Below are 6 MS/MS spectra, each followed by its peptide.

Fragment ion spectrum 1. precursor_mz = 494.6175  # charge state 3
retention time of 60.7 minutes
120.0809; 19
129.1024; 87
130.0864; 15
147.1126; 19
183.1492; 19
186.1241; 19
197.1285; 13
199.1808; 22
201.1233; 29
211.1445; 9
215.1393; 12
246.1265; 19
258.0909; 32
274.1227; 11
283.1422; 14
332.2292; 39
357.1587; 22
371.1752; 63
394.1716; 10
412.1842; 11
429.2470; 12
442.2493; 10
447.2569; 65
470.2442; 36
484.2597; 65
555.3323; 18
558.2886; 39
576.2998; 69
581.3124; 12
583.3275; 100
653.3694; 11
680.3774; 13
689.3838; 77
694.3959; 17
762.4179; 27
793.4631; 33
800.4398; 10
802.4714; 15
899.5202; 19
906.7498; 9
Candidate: VPC(cam)ILPIIEN(deam)GKK (confidence 98%)
Modifications: carbamidomethylation on C3 and deamidation on N10 | Intensity explained: 85% | Species: Homo sapiens
Fragment annotation: {"y1-H2O+": 129.1024, "y1-NH3+": 130.0864, "y1+": 147.1126, "int(LP-CO)": 183.1492, "int(GK)": 186.1241, "b2+": 197.1285, "int(LP)": 211.1445, "int(C(cam)I-CO)": 246.1265, "int(PC(cam))": 258.0909, "int(C(cam)I)": 274.1227, "y3+": 332.2292, "b3+": 357.1587, "int(PC(cam)I)": 371.1752, "y4-H2O+": 429.2470, "a4+": 442.2493, "y4+": 447.2569, "b4+": 470.2442, "int(PC(cam)IL)": 484.2597, "a5+": 555.3323, "y5-H2O+": 558.2886, "y5+": 576.2998, "int(PC(cam)ILP)": 581.3124, "b5+": 583.3275, "b6+": 680.3774, "y6+": 689.3838, "int(PC(cam)ILPI)": 694.3959, "b7+": 793.4631, "y7+": 802.4714, "y8+": 899.5202}

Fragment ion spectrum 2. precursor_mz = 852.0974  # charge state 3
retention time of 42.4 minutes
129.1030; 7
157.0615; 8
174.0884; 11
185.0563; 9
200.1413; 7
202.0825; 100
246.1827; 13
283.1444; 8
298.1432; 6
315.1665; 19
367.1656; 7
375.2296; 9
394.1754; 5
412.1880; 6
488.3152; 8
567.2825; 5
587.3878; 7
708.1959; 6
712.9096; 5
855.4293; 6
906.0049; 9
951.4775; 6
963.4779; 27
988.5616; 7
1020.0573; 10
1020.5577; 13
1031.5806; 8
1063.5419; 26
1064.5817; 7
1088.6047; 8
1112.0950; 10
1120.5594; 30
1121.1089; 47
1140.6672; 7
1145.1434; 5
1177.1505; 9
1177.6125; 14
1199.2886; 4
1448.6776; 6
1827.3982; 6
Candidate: SNLNSLDEQEGVKSGM(ox)YVVIEVK (confidence 90%)
Modifications: oxidation on M16 | Intensity explained: 54% | Species: Homo sapiens
Fragment annotation: {"y1-H2O+": 129.1030, "a2+": 174.0884, "b2-NH3+": 185.0563, "b2+": 202.0825, "y2+": 246.1827, "b3-NH3+": 298.1432, "b3+": 315.1665, "y3+": 375.2296, "b4-NH3+": 412.1880, "y4+": 488.3152, "y5+": 587.3878, "y17++": 963.4779, "y19++": 1063.5419, "y20++": 1120.5594}

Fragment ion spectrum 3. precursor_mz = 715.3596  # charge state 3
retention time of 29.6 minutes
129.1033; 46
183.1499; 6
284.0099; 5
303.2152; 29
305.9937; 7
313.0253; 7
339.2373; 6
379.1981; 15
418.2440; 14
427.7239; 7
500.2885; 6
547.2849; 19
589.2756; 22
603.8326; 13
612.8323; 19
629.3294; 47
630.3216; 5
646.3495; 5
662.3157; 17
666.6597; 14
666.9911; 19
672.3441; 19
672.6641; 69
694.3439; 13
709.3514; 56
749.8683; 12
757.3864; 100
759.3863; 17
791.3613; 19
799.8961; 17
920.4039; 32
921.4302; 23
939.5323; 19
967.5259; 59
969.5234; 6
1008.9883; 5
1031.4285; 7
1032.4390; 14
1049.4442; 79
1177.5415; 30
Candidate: ERITEQPLKEEEDEDRK (confidence 98%)
Modifications: none | Intensity explained: 78% | Species: Homo sapiens
Fragment annotation: {"y1-H2O+": 129.1033, "y2+": 303.2152, "b6++": 379.1981, "y3+": 418.2440, "b7++": 427.7239, "b4+": 500.2885, "y4+": 547.2849, "y9++": 589.2756, "b10-H2O++": 603.8326, "b10++": 612.8323, "b5+": 629.3294, "y5+": 662.3157, "y16+++": 672.3441, "y11++": 694.3439, "precursor-H2O+++": 709.3514, "y12-NH3++": 749.8683, "b6+": 757.3864, "y6+": 791.3613, "y7+": 920.4039, "b15++": 921.4302, "a8+": 939.5323, "b8+": 967.5259, "y8-H2O+": 1031.4285, "y8+": 1049.4442, "y9+": 1177.5415}

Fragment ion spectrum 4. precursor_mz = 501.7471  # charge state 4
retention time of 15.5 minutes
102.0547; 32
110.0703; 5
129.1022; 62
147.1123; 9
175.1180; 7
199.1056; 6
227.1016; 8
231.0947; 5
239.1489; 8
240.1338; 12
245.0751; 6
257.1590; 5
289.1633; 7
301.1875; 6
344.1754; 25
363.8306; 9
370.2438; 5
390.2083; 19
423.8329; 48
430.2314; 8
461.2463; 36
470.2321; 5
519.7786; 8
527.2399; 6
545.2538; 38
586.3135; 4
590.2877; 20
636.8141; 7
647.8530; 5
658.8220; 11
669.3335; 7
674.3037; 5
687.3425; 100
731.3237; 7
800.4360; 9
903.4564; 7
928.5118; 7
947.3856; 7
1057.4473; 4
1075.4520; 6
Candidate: KATEDEGSEQKIPEATNR via the M+1 peak (confidence 90%)
Modifications: none | Intensity explained: 68% | Species: Homo sapiens
Fragment annotation: {"E immonium": 102.0547, "y1+": 175.1180, "int(PE)": 227.1016, "int(ED)": 245.0751, "int(QK)": 257.1590, "y2+": 289.1633, "b3+": 301.1875, "y6++": 344.1754, "int(QKI)": 370.2438, "y3+": 390.2083, "b4+": 430.2314, "y4+": 461.2463, "y9-H2O++": 519.7786, "b5-H2O+": 527.2399, "b5+": 545.2538, "y5+": 590.2877, "b12++": 658.8220, "y6-H2O+": 669.3335, "b6+": 674.3037, "y6+": 687.3425, "b7+": 731.3237, "y7+": 800.4360, "y8+": 928.5118, "b9+": 947.3856, "b10-H2O+": 1057.4473, "b10+": 1075.4520}

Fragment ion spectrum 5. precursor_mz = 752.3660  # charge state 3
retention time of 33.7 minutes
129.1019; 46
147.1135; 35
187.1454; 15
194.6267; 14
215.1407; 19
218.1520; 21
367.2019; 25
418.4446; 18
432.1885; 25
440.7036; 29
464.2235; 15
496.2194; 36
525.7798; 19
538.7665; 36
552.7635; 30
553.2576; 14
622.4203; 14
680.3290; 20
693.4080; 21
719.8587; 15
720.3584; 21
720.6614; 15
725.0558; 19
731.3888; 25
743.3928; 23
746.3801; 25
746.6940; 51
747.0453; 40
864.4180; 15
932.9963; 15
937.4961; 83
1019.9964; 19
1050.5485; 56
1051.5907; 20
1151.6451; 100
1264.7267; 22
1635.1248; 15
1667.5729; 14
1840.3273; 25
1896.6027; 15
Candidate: M(ox)DKNKDDQITLDEFKEAAK (confidence 90%)
Modifications: oxidation on M1 | Intensity explained: 34% | Species: Homo sapiens
Fragment annotation: {"y1-H2O+": 129.1019, "y1+": 147.1135, "y2+": 218.1520, "b7++": 432.1885, "b8++": 496.2194, "y9++": 525.7798, "b9++": 552.7635, "y6+": 693.4080, "precursor-H2O+++": 746.3801, "precursor-NH3+++": 746.6940, "y9+": 1050.5485}

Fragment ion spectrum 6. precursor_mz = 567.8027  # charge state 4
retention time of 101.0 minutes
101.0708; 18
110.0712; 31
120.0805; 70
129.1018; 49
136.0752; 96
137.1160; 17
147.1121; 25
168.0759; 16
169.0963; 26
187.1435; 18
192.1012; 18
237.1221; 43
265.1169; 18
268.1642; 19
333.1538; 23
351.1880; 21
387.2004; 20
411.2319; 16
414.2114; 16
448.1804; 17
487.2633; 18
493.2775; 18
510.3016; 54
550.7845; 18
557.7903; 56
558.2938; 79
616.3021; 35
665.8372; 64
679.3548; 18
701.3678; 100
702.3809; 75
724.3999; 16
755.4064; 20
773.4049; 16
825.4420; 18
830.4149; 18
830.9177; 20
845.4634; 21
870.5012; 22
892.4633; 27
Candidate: NKPAVVDTIVMAHHGYFQLK (confidence 99%)
Modifications: none | Intensity explained: 51% | Species: Homo sapiens
Fragment annotation: {"Q immonium": 101.0708, "H immonium": 110.0712, "F immonium": 120.0805, "y1-H2O+": 129.1018, "Y immonium": 136.0752, "y1+": 147.1121, "int(PA)": 169.0963, "y4++": 268.1642, "b4+": 411.2319, "b5-NH3+": 493.2775, "b5+": 510.3016, "y9++": 550.7845, "y10++": 616.3021, "y11++": 665.8372, "b7+": 724.3999, "y6+": 755.4064, "b8+": 825.4420, "y14++": 830.4149, "y14++ iso1": 830.9177, "y7+": 892.4633}

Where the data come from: The biological source of the sample is Homo sapiens. Protein digestion was performed with trypsin. Spectra were acquired by HCD fragmentation.